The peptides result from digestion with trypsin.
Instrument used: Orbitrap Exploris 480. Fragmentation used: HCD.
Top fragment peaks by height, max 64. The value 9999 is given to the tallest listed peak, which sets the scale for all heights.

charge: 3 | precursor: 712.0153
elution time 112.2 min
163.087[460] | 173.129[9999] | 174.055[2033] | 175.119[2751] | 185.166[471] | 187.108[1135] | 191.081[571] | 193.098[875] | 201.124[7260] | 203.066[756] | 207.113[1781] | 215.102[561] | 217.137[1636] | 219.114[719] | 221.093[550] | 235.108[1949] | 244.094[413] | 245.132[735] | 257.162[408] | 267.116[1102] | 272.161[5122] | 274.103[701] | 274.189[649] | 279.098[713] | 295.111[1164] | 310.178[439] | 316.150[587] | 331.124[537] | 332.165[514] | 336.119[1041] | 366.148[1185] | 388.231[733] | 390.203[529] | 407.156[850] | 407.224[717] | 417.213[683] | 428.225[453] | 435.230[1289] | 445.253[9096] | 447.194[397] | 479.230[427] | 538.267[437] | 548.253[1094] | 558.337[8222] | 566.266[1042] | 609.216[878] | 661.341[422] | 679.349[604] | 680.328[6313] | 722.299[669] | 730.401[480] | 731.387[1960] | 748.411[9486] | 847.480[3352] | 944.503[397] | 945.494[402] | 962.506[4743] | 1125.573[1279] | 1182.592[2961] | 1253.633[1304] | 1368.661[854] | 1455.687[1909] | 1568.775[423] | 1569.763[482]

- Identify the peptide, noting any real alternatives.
  SLAYMLSDAGYDVW[Trp->Kynurenin]LGNVR
Conf.: 0.90

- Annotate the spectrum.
  m/z 173.129: a2
m/z 748.411: y6
m/z 445.253: y4
m/z 558.337: y5
m/z 201.124: b2
m/z 272.161: b3
m/z 962.506: y8
m/z 847.480: y7
m/z 1182.592: y10
m/z 175.119: y1
m/z 731.387: y6-NH3
m/z 235.108: AY internal
m/z 1455.687: y13
m/z 207.113: AY-CO internal
m/z 217.137: ML-CO internal
m/z 1253.633: y11
m/z 1125.573: y9
m/z 366.148: AYM internal
m/z 295.111: YM internal
m/z 187.108: DV-CO internal
m/z 267.116: YM-CO internal
m/z 548.253: b5-H2O
m/z 566.266: b5
m/z 336.119: GYD internal
m/z 193.098: GY-CO internal
m/z 1368.661: y12
m/z 407.156: DAGY internal
m/z 203.066: SD internal
m/z 245.132: ML internal
m/z 388.231: y3
m/z 279.098: YD internal
m/z 274.103: SDA internal
m/z 417.213: b4-H2O
m/z 274.189: y2
m/z 679.349: b6
m/z 316.150: LSD internal
m/z 215.102: DV internal
m/z 221.093: GY internal
m/z 331.124: SDAG internal
m/z 332.165: MLS internal
m/z 428.225: y4-NH3
m/z 538.267: a5
m/z 479.230: LAYM internal
m/z 1568.775: y14
m/z 661.341: b6-H2O
m/z 244.094: DAG internal
m/z 257.162: y2-NH3
m/z 944.503: y8-H2O
m/z 447.194: MLSD internal

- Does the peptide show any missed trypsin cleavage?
  Zero missed sites.

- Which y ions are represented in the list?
  y1, y2, y3, y4, y5, y6, y7, y8, y9, y10, y11, y12, y13 and y14.

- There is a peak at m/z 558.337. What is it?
  The signal at m/z 558.337 corresponds to y5, namely the last 5 residues (LGNVR), charge 1+.